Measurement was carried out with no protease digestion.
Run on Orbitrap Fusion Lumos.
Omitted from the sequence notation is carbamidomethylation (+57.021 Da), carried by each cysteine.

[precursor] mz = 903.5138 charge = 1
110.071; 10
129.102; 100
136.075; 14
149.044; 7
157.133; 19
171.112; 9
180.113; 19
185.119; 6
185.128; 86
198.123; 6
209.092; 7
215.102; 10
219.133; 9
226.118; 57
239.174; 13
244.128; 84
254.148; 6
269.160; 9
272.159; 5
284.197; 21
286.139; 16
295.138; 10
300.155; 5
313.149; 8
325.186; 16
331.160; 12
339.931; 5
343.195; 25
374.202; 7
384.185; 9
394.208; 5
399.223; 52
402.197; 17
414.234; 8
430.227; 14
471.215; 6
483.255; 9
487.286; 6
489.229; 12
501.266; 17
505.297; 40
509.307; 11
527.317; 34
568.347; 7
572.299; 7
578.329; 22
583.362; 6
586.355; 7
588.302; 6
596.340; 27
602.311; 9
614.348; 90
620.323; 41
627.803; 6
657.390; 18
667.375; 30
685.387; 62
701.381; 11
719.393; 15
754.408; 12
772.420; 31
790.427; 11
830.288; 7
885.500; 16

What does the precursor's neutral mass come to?
Taking the proton mass 1.00728 off the m/z and then multiplying by 1 gives 902.507 Da.

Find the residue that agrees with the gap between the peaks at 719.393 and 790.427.
It works out to 71.034, which fits alanine (A) (residue mass 71.037).

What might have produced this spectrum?
LAVDKSASL
Confidence: confident

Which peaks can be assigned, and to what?
614.35 -> b6 | 185.13 -> b2 | 244.13 -> int(DK) | 685.39 -> b7 | 399.22 -> b4 | 620.32 -> y6 | 505.30 -> y5 | 527.32 -> b5 | 772.42 -> b8 | 667.38 -> b7-H2O | 596.34 -> b6-H2O | 343.20 -> int(VDK) | 284.20 -> b3 | 157.13 -> a2 | 657.39 -> a7 | 402.20 -> int(DKSA) | 885.50 -> precursor-H2O | 286.14 -> int(AVD) | 719.39 -> y7 | 430.23 -> int(VDKS) | 754.41 -> b8-H2O | 331.16 -> int(DKS) | 509.31 -> b5-H2O | 790.43 -> y8 | 701.38 -> y7-H2O | 215.10 -> int(VD) | 602.31 -> y6-H2O | 171.11 -> int(AV) | 219.13 -> y2 | 414.23 -> int(AVDK) | 313.15 -> int(DKS-H2O) | 586.36 -> a6 | 374.20 -> int(KSAS) | 487.29 -> y5-H2O | 272.16 -> y3-H2O